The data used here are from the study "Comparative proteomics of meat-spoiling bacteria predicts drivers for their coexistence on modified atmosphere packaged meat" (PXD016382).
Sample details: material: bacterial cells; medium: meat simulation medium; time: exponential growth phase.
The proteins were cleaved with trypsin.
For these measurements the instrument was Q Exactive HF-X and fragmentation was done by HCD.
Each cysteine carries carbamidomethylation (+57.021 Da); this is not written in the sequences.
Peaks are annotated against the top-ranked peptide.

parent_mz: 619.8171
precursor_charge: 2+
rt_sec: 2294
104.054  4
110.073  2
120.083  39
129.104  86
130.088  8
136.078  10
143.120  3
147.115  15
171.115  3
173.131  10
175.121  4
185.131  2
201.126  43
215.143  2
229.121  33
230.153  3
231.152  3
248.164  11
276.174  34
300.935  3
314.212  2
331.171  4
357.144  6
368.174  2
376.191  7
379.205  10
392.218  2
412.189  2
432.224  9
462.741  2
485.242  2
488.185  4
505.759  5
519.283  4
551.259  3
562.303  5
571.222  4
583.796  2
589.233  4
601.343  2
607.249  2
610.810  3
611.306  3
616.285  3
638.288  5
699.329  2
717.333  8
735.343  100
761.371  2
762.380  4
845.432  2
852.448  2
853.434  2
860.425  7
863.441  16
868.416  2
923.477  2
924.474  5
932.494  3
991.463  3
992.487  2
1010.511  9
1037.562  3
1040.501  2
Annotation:
mz,ion
147.115,y(1)
248.164,y(2)
379.205,y(3)
551.259,y(5)
638.288,y(6)
735.343,y(7)
368.174,y(7)++
863.441,y(8)
432.224,y(8)++
1010.511,y(9)
505.759,y(9)++
562.303,y(10)++
229.121,b(2)
376.191,b(3)
601.343,b(5)
860.425,b(8)
991.463,b(9)
129.104,y(1)-H2O
130.088,y(1)-NH3
230.153,y(2)-H2O
717.333,y(7)-H2O
845.432,y(8)-H2O
201.126,a(2)
610.810,prec-H2O++
611.306,prec-NH3++
276.174,int. FK
357.144,int. PSGD
488.185,int. PSGDM
589.233,int. PSGDMT
104.054,immonium M
120.083,immonium F
Interpretation: DLFKPSGDMTK (confident, 99%)
Formula: C54H87N13O18S
Calculated monoisotopic mass: 1237.6013 Da
Precursor mass error: +14.8 ppm
Bonds covered: 9 of 10
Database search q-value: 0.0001
Protein: Valine--tRNA ligase (valS, A0AAW8RCY7)
Location: 28-38
Organism: Carnobacterium divergens
Observed mass: 1237.620 Da
Stretches of unproven order: G7-D8